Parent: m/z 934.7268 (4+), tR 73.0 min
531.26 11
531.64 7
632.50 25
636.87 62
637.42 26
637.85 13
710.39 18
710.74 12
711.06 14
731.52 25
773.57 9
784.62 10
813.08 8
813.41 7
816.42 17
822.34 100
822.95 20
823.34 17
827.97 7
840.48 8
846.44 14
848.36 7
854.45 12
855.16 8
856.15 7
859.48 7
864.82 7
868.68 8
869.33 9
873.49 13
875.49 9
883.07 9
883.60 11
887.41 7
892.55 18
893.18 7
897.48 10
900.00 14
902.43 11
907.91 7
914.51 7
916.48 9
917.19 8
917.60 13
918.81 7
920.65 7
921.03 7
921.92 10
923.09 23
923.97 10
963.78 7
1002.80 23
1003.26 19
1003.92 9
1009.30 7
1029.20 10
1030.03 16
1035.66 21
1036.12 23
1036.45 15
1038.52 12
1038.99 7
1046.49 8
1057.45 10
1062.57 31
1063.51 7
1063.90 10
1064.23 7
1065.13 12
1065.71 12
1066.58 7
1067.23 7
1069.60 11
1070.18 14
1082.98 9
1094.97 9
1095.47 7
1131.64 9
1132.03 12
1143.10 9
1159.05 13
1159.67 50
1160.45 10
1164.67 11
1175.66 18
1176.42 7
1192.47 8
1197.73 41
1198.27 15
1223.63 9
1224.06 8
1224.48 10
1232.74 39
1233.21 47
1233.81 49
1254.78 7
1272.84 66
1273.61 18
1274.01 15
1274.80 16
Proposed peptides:
1. EKDQVKEGQILC(+57.02)YIEQLGGQFPIESDVTGEVVK: very high, 99%
Modified residues: carbamidomethylation on C12
Theoretical neutral mass: 3734.8713 Da
Matched intensity: 31%
Stretches of unproven order: E1-G8, Q9-E15, Q16-F21, E24-S25, T28-V32
Identified fragments: {"y6": 632.50, "y7": 731.52, "y8": 846.44, "y10": 1062.57, "y11": 1175.66, "y12": 1272.84, "y12++": 636.87, "b8": 914.51, "b15++": 917.60, "b21++": 1232.74, "b21+++": 822.34, "b32+++": 1197.73, "y12-H2O": 1254.78, "b7-NH3": 840.48, "b8-NH3": 897.48, "y10 M+1": 1063.51}

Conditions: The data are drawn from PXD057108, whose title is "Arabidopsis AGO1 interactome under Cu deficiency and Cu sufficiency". The material is from Arabidopsis thaliana. Sample conditions: strain: Col-0; material: seedlings; time: 12 days growth; extract: Strep-Tactin affinity purification of TST-AGO1 complexes. Proteins were digested with trypsin. The instrument in this experiment was Orbitrap Fusion; ions were fragmented by CID. Expect fragment mass errors of up to 0.5 m/z.